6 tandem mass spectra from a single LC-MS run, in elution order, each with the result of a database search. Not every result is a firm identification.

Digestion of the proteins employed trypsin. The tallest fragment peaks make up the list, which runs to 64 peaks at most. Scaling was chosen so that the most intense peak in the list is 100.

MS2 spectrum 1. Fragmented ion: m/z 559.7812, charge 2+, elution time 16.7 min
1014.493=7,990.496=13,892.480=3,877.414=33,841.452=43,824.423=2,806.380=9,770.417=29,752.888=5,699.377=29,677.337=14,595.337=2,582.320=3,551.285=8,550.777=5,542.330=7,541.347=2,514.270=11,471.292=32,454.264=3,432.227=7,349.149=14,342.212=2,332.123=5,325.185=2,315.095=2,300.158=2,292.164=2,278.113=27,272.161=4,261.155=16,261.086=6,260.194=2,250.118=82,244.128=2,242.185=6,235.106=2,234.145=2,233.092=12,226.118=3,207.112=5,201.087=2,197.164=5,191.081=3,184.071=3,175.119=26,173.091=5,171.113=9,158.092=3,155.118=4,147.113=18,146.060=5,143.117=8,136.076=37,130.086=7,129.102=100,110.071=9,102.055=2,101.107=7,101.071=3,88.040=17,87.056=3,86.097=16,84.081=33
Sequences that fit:
  NYAGNQPINK - 80%
Peak identities: 84.081 imm. K-17, 86.097 imm. L/I, 87.056 a1, 101.071 imm. Q, 101.107 imm. K, 129.102 y1-18, 130.086 y1-17, 136.076 imm. Y, 147.113 y1, 207.112 int YA-28, 226.118 int QP, 235.106 int YA, 244.128 y2-17, 250.118 a2, 261.086 b2-17, 261.155 y2, 278.113 b2, 325.185 int PIN, 332.123 b3-17, 349.149 b3, 454.264 y4-17, 471.292 y4, 550.777 parent-18^2, 582.320 y5-17, 770.417 y7, 824.423 y8-17, 841.452 y8
Apparently also in the isolation window: KLAEYGPQGR [z=2] - 175.119 y1, 242.185 b2, 514.270 y5, 677.337 y6, 806.380 y7, 877.414 y8, 990.496 y9

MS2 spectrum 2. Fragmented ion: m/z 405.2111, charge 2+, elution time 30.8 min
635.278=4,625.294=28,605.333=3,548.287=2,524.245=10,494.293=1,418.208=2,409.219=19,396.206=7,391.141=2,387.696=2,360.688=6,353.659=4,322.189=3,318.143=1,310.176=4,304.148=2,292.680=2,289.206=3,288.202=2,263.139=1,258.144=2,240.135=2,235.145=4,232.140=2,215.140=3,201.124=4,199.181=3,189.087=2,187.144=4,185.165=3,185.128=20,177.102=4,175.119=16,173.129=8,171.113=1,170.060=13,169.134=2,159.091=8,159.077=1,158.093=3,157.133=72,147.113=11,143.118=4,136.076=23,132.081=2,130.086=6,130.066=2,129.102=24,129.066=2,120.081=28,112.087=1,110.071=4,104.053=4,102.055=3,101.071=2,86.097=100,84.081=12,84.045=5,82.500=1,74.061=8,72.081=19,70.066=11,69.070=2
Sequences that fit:
  ALTDSFR - 75%
Peak identities: 74.061 imm. T, 86.097 imm. L/I, 112.087 imm. R-17, 120.081 imm. F, 157.133 a2, 158.093 y1-17, 175.119 y1, 185.128 b2, 187.144 int LT-28, 215.140 int LT, 304.148 y5-18^2, 322.189 y2, 360.688 y6-18^2, 396.206 parent-18^2, 409.219 y3, 524.245 y4, 625.294 y5

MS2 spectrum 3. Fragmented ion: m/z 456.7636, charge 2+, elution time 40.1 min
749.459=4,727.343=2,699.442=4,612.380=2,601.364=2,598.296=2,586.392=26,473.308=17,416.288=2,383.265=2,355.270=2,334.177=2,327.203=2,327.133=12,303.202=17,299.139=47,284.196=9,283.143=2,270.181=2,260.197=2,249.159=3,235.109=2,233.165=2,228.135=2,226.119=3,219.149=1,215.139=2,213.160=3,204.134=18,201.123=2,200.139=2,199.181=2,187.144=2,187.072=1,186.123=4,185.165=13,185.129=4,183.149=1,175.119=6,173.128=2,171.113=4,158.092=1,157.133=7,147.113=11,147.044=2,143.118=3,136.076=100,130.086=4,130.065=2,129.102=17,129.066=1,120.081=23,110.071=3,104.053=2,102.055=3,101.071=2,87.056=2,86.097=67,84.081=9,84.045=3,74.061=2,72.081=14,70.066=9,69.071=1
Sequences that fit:
  YYIGIVGK - 99%
Modifications: none; Formula: C45H69N9O11; Monoisotopic mass: 911.5117 Da; Mass error: +1.1 ppm; Backbone bonds with an ion: 7 of 7; Order not shown by the fragments: none
Peak identities: 72.081 imm. V, 84.081 imm. K-17, 86.097 imm. L/I, 129.102 y1-18, 130.086 y1-17, 136.076 imm. Y, 143.118 int IG-28, 147.113 y1, 171.113 int IG, 185.165 int IV-28, 186.123 y2-18, 204.134 y2, 213.160 int IV, 270.181 int GIV, 284.196 int IGI, 299.139 a2, 303.202 y3, 327.133 b2, 327.203 int GIVG, 334.177 int YIG, 383.265 int IGIV, 416.288 y4, 473.308 y5, 586.392 y6, 749.459 y7

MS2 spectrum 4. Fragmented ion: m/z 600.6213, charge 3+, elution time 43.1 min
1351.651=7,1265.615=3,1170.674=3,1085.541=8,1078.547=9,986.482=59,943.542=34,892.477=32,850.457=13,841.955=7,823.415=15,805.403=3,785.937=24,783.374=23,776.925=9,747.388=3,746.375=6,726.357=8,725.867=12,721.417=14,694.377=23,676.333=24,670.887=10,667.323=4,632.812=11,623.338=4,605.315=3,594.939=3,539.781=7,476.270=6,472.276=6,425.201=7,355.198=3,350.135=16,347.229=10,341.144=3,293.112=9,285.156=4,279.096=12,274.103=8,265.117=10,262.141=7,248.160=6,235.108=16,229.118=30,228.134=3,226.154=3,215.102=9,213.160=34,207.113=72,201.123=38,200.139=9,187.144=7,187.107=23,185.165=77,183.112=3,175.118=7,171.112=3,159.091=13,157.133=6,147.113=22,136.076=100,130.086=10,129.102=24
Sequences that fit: none found

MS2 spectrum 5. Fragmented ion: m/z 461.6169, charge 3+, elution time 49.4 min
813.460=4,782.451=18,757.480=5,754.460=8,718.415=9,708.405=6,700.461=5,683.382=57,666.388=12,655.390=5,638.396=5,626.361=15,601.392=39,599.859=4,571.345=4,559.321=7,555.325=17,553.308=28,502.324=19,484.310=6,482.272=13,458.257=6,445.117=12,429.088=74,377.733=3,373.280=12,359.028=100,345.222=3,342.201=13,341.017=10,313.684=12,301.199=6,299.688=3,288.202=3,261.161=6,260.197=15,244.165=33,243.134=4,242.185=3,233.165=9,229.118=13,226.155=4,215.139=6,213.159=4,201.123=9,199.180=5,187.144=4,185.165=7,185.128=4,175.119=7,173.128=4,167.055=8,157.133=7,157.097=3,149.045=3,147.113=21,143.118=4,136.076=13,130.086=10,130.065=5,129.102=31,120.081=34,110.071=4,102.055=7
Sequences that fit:
  LLDGVAGRVLELK - 70%
Peak identities: 102.055 imm. E, 129.102 y1-18, 130.086 y1-17, 147.113 y1, 199.180 a2, 242.185 y2-18, 260.197 y2, 301.199 y5^2, 342.201 b3, 484.310 y4-18, 502.324 y4, 601.392 y5, 754.460 a8, 782.451 b8
Apparently also in the isolation window: RLPDAIFIVDPK [z=3] - 244.165 y2, 482.272 b4, 553.308 b5, 571.345 y5, 666.388 b6, 718.415 y6, 813.460 b7

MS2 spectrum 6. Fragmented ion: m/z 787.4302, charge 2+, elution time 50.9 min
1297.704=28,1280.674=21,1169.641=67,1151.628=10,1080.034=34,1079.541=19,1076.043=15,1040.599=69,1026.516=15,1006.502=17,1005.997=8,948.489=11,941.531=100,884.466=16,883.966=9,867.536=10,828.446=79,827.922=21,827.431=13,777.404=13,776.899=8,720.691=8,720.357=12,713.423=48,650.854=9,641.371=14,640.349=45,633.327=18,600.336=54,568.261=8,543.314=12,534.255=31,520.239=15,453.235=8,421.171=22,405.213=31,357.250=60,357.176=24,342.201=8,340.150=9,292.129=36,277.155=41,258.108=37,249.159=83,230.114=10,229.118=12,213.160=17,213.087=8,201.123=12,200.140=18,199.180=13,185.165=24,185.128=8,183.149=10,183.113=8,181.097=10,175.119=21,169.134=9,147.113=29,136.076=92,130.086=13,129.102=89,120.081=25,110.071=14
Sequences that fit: unknown